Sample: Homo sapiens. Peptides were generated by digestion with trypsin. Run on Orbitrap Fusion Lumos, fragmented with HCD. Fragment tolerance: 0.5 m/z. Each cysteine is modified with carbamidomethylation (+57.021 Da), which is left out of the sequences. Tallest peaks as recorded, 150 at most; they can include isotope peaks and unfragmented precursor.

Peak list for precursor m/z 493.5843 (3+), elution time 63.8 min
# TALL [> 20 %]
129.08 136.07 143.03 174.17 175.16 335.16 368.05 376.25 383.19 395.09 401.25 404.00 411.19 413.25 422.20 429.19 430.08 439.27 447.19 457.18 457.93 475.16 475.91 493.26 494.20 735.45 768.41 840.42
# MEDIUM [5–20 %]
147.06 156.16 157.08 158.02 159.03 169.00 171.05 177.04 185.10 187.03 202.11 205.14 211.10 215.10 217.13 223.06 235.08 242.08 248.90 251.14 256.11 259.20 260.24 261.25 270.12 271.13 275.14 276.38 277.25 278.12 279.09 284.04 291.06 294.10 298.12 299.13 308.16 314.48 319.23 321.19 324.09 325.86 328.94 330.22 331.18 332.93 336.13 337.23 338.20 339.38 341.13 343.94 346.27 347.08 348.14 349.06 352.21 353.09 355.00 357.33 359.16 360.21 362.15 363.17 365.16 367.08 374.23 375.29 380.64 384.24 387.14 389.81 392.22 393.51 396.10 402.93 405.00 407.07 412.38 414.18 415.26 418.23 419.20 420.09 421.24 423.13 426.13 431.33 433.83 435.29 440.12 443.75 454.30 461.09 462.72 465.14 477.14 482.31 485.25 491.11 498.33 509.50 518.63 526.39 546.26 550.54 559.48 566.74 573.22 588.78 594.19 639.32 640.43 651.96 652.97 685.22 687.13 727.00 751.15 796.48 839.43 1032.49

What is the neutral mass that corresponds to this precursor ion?
1477.731 Da; that is (m/z − 1.00728) times 3.

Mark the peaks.
- 175.16: y1 +R
- 413.25: y3 +TH
- 526.39: y4 +L
- 639.32: y5 +L
- 768.41: y6 +E
- 839.43: y7 +A
- 335.16: y8+++ +Y
- 129.08: b2 +AG
- 840.42: b8
- 136.07: imm(Y)
- 414.18: y3 isotope

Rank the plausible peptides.
AGFNSYAELLTHR
How sure: 99%

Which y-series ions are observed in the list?
y1, y3, y4, y5, y6, y7 and y8.

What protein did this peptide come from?
Zinc finger protein 292 (ZNF292, O60281), residues 759 to 771.

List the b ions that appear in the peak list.
b2 and b8.